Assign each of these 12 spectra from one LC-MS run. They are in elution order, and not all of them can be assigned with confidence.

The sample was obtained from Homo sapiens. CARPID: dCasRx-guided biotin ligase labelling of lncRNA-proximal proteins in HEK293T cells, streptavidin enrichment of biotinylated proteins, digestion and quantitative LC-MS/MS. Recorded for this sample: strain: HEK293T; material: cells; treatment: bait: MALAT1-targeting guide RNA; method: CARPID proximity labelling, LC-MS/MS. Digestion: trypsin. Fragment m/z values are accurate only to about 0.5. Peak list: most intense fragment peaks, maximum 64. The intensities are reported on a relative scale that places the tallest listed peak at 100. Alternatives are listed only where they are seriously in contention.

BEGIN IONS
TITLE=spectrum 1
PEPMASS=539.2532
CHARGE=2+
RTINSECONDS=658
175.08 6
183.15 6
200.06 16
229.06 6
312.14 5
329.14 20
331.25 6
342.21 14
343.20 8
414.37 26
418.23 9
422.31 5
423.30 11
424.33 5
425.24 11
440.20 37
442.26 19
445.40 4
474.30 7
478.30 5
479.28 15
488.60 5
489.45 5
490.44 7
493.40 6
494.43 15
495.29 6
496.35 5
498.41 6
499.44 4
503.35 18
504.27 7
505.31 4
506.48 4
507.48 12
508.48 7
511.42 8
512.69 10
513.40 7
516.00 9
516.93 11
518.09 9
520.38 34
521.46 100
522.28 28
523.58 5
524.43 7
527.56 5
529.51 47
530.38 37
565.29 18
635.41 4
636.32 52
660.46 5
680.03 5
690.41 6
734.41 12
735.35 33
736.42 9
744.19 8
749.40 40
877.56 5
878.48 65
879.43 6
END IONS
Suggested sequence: AQEIAM(+15.99)QN(+0.98)R 50%; alternatively AQEIAM(+15.99)Q(+0.98)NR 45%
From protein: Methylcrotonoyl-CoA carboxylase beta chain, mitochondrial (MCCC2, Q9HCC0)
Identified fragments for the first candidate: y(1)+ 175.08; y(3)+ 418.23; y(4)+ 565.29; y(5)+ 636.32; y(6)+ 749.40; y(7)+ 878.48; y(7)++ 440.20; b(2)+ 200.06; b(3)+ 329.14; b(4)+ 442.26; b(5)+ 513.40; b(6)+ 660.46; b(2)-NH3+ 183.15; b(3)-NH3+ 312.14; b(4)-NH3+ 425.24; y(7)+ iso1 879.43

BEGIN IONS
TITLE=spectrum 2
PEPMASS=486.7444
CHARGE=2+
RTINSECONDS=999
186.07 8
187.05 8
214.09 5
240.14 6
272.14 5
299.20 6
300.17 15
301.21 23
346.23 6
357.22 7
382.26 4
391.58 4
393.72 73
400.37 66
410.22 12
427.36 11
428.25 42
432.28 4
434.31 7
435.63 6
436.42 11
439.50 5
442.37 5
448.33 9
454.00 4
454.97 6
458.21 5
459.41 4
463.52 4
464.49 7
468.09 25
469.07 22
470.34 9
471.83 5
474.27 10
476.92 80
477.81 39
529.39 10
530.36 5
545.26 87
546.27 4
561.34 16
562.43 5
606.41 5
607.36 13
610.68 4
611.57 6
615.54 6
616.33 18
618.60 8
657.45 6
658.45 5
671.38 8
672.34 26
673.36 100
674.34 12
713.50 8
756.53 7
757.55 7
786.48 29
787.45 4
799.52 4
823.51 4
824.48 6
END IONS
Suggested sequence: GQ(+0.98)IGAPM(+15.99)PGK 95%
Elemental formula: C41H69N11O14S | From protein: Pyruvate carboxylase, mitochondrial (PC, P11498)
Identified fragments: y(3)+ 301.21; y(4)+ 448.33; y(5)+ 545.26; y(6)+ 616.33; y(7)+ 673.36; y(8)+ 786.48; y(8)++ 393.72; b(3)+ 300.17; b(4)+ 357.22; b(5)+ 428.25; b(7)+ 672.34; b(5)-H2O+ 410.22; a(3)+ 272.14; y(5)+ iso1 546.27; y(7)+ iso1 674.34; y(8)+ iso1 787.45

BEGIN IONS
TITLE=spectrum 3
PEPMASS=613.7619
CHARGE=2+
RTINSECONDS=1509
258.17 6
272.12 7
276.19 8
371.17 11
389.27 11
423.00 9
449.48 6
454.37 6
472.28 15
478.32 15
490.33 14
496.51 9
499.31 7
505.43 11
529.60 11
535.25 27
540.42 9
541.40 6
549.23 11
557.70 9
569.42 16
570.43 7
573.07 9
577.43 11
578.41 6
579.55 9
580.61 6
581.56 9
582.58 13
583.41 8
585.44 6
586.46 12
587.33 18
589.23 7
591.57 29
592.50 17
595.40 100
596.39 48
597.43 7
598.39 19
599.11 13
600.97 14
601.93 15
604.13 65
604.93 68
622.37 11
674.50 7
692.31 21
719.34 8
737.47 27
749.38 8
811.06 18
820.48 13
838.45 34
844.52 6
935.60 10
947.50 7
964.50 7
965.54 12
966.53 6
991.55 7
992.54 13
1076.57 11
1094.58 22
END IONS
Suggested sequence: SDSVTDSGPTFN 99%
Elemental formula: C50H75N13O23 | From protein: DNA topoisomerase 2-alpha (TOP2A, P11388)
Identified fragments: y(4)+ 478.32; y(5)+ 535.25; y(6)+ 622.37; y(7)+ 737.47; y(8)+ 838.45; b(4)+ 389.27; b(5)+ 490.33; b(7)+ 692.31; b(8)+ 749.38; b(10)+ 947.50; b(11)+ 1094.58; y(7)-H2O+ 719.34; y(8)-H2O+ 820.48; b(3)-H2O+ 272.12; b(4)-H2O+ 371.17; b(5)-H2O+ 472.28; b(6)-H2O+ 587.33; b(11)-H2O+ 1076.57; parent-H2O++ 604.93

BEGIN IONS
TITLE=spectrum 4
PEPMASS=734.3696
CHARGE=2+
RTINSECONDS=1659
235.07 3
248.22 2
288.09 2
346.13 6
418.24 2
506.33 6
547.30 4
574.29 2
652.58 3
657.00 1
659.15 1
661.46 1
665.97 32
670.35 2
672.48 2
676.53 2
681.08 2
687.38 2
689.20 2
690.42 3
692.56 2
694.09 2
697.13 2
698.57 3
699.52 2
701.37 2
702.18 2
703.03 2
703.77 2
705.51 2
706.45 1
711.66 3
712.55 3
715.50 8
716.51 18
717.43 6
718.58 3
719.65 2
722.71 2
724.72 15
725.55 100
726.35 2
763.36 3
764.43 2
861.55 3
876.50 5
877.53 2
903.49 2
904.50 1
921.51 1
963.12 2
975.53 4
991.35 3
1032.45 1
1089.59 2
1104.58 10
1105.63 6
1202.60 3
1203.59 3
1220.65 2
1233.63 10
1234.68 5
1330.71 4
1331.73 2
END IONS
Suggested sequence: HPELN(+0.98)ISEEGITK 98%
Elemental formula: C63H102N16O24 | From protein: Nucleolar transcription factor 1 (UBTF, P17480)
Identified fragments: y(4)+ 418.24; y(5)+ 547.30; y(7)+ 763.36; y(8)+ 876.50; y(9)+ 991.35; y(10)+ 1104.58; y(11)+ 1233.63; y(12)+ 1330.71; y(12)++ 665.97; b(2)+ 235.07; b(11)+ 1220.65; b(3)-H2O+ 346.13; b(5)-H2O+ 574.29; b(6)-H2O+ 687.38; b(11)-H2O+ 1202.60; b(11)-NH3+ 1203.59; parent-H2O++ 725.55; y(8)+ iso1 877.53; y(10)+ iso1 1105.63; y(11)+ iso1 1234.68; y(12)+ iso1 1331.73

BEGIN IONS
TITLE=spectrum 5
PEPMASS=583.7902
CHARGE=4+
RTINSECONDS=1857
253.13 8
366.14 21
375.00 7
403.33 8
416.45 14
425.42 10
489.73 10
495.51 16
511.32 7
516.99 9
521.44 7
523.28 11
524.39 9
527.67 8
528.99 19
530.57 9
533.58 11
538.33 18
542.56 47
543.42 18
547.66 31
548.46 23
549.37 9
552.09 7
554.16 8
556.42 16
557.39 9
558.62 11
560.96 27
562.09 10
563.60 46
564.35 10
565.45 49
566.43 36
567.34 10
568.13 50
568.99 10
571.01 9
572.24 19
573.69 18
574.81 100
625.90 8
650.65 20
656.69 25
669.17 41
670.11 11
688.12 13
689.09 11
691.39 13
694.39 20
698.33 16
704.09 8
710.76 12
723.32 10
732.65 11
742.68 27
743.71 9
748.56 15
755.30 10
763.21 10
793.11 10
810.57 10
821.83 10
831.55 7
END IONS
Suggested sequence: HDIPDLGTM(+15.99)SEAKPHLITHGF 90%
Elemental formula: C103H158N28O32S | From protein: U3 small nucleolar ribonucleoprotein protein IMP4 (IMP4, Q96G21)
Identified fragments: y(10)++ 560.96; y(12)++ 669.17; y(13)++ 742.68; y(14)++ 793.11; b(2)+ 253.13; b(3)+ 366.14; b(6)+ 691.39; b(7)++ 375.00; b(8)++ 425.42; b(10)++ 542.56; y(10)-H2O++ 552.09; b(8)-H2O+ 831.55

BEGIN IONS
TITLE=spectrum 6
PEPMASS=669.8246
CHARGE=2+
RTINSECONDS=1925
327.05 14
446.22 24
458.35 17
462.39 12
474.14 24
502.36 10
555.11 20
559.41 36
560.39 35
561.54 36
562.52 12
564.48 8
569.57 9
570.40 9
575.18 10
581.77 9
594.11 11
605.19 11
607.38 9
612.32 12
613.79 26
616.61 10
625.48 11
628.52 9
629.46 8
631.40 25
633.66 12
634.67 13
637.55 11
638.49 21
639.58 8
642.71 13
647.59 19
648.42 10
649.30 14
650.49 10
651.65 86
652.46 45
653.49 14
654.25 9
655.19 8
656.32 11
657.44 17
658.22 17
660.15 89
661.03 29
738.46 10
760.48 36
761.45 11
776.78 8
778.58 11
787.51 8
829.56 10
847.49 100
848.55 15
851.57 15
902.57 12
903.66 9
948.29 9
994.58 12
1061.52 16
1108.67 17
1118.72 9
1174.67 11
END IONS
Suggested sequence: ETGGFSQ(+0.98)EELLK 99%
Elemental formula: C58H91N13O23 | From protein: Ribosomal RNA processing protein 1 homolog B (RRP1B, Q14684)
Identified fragments: y(4)+ 502.36; y(5)+ 631.40; y(6)+ 760.48; y(7)+ 847.49; y(8)+ 994.58; y(10)+ 1108.67; y(10)++ 555.11; b(4)-H2O+ 327.05; b(5)-H2O+ 474.14; b(10)-H2O+ 1061.52; b(11)-H2O+ 1174.67; y(6)+ iso1 761.45; y(7)+ iso1 848.55

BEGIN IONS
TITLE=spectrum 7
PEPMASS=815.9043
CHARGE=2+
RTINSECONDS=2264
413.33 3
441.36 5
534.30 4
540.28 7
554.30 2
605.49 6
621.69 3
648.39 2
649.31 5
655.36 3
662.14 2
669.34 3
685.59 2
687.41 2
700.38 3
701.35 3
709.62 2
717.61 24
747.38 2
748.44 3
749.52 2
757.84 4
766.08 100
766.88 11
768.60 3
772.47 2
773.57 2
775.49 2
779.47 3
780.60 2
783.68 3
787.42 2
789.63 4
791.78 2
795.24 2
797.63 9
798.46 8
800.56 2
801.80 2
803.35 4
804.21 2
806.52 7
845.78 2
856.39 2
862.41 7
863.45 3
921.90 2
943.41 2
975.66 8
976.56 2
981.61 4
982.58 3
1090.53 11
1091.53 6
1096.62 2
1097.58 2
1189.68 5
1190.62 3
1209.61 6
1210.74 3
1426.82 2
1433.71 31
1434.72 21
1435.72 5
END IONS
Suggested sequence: VPPFVDLN(+0.98)VN(+0.98)SNEGK 50%; alternatively VPPFVDLNVN(+0.98)SNEGK picked at isotope +1 25%; alternatively VPPFVDLN(+0.98)VNSNEGK picked at isotope +1 15%; alternatively VPPFVDLN(+0.98)VNSN(+0.98)EGK 5%
From protein: ATP-dependent RNA helicase DDX18 (DDX18, Q9NVP1)
Identified fragments for the first candidate: y(5)+ 534.30; y(6)+ 649.31; y(7)+ 748.44; y(12)++ 669.34; y(13)+ 1434.72; y(13)++ 717.61; y(14)++ 766.08; b(4)+ 441.36; b(5)+ 540.28; b(6)+ 655.36; b(7)+ 768.60; b(9)+ 982.58; a(4)+ 413.33; y(13)+ iso1 1435.72

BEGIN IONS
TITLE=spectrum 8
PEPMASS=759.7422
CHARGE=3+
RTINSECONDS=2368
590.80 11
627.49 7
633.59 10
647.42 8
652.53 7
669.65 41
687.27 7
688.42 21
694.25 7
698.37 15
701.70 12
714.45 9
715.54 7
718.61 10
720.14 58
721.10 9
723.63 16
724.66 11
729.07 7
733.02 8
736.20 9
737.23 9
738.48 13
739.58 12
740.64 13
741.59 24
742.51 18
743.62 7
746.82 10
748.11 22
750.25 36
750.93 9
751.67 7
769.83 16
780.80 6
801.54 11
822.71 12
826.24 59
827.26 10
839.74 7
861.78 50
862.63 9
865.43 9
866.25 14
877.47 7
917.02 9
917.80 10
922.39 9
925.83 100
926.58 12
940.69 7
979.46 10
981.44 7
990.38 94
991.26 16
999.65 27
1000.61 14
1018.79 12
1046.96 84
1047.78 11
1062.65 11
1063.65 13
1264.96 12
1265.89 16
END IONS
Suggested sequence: ANLQQ(+0.98)AIVTPLKPVDNTYYK 60%; alternatively ANLQ(+0.98)QAIVTPLKPVDNTYYK 30%
From protein: Targeting protein for Xklp2 (TPX2, Q9ULW0)
Identified fragments for the first candidate: y(5)+ 688.42; y(8)+ 999.65; y(11)++ 669.65; y(12)++ 720.14; y(13)++ 769.83; y(14)++ 826.24; y(15)++ 861.78; y(16)++ 925.83; y(17)++ 990.38; y(18)++ 1046.96; b(6)+ 627.49; b(7)+ 740.64; b(8)+ 839.74; b(9)+ 940.69; b(14)-H2O++ 729.07; y(8)+ iso1 1000.61

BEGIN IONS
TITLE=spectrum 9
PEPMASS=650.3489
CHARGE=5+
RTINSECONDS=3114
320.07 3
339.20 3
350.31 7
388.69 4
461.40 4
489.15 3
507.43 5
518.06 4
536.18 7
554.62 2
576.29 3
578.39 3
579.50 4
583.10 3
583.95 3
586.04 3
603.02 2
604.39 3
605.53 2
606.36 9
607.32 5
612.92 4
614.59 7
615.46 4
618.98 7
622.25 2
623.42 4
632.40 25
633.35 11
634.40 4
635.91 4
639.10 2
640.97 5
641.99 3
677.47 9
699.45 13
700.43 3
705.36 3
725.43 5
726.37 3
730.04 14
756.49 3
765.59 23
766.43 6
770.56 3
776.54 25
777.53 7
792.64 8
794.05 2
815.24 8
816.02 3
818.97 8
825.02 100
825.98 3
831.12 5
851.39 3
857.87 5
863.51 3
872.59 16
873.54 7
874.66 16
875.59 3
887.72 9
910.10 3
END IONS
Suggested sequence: VAPAPAAVVPPTGPGM(+15.99)APVPTGVFTDIPISNIR and a sodium ion in place of a proton (+21.982 Da), position not fixed by the fragments 35%
Identified fragments: y(6)+ 699.45; y(16)++ 874.66; b(4)+ 339.20; b(6)+ 507.43; b(7)+ 578.39; b(8)+ 677.47; b(9)+ 776.54; y(6)+ iso1 700.43; b(9)+ iso1 777.53

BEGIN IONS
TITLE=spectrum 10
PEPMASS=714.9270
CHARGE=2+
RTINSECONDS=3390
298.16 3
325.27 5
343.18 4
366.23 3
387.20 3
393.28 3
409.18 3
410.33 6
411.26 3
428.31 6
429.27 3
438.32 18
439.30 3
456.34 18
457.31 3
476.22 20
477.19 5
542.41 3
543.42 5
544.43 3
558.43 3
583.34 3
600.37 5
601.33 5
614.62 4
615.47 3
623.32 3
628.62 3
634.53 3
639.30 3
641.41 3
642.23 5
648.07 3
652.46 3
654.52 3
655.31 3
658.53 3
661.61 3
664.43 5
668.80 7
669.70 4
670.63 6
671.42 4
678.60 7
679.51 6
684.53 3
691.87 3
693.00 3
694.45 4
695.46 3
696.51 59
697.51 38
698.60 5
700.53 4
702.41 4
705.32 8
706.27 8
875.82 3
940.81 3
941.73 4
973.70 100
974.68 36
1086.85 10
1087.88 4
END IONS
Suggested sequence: AGTLLPVIQFLQ(+0.98)K 50%; alternatively AGTLLPVIQ(+0.98)FLQK 25%
Identified fragments for the first candidate: y(5)+ 664.43; y(8)+ 973.70; y(9)+ 1086.85; b(4)+ 343.18; b(5)+ 456.34; b(7)+ 652.46; b(4)-H2O+ 325.27; b(5)-H2O+ 438.32; b(7)-H2O+ 634.53; a(5)+ 428.31; parent-H2O++ 706.27; b(5)-H2O+ iso1 439.30; b(5)+ iso1 457.31; y(8)+ iso1 974.68; y(9)+ iso1 1087.88

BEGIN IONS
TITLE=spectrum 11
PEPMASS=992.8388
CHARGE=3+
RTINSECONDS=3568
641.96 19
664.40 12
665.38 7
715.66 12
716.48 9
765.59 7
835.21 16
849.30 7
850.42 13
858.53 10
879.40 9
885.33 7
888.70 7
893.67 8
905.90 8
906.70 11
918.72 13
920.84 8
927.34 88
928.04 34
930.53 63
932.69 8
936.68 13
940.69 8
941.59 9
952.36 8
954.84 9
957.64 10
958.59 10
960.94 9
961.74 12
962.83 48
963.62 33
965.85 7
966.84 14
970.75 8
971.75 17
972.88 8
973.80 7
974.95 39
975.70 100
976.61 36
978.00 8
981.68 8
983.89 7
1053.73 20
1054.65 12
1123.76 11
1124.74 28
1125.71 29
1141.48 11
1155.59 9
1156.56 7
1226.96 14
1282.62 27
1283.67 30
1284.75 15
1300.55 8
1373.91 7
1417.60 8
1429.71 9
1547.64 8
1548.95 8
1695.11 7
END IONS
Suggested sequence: ILEAVGLQ(+0.98)DIAPSPAAFPNFEDSTLFGR 60%
Identified fragments: y(11)+ 1282.62; y(11)++ 641.96; y(12)+ 1429.71; y(12)++ 715.66; y(15)++ 835.21; y(17)++ 927.34; y(18)++ 962.83; y(21)++ 1141.48; b(9)+ 940.69; b(10)+ 1053.73; b(11)+ 1124.74; b(17)+ 1695.11; b(16)-H2O++ 765.59; b(10)+ iso1 1054.65

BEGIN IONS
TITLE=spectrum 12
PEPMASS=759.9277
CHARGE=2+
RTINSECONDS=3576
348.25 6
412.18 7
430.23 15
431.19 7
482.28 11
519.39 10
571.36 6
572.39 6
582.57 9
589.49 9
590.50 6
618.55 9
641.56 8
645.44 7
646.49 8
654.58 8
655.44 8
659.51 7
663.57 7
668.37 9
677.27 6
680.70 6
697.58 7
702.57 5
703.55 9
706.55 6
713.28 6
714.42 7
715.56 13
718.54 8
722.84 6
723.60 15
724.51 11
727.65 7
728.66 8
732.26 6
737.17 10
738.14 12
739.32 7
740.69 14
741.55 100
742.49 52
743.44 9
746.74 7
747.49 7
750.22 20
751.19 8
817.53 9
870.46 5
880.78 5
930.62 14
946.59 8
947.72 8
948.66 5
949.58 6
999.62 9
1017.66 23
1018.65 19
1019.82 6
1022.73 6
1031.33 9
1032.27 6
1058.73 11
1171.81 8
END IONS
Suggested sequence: M(+15.99)SLLQLVEILQ(+0.98)SK 30%
Identified fragments: y(6)+ 718.54; y(7)+ 817.53; y(9)+ 1058.73; y(10)+ 1171.81; b(3)+ 348.25; b(6)+ 702.57; y(5)+ or b(5)+ 589.49; y(8)+ or b(8)+ 930.62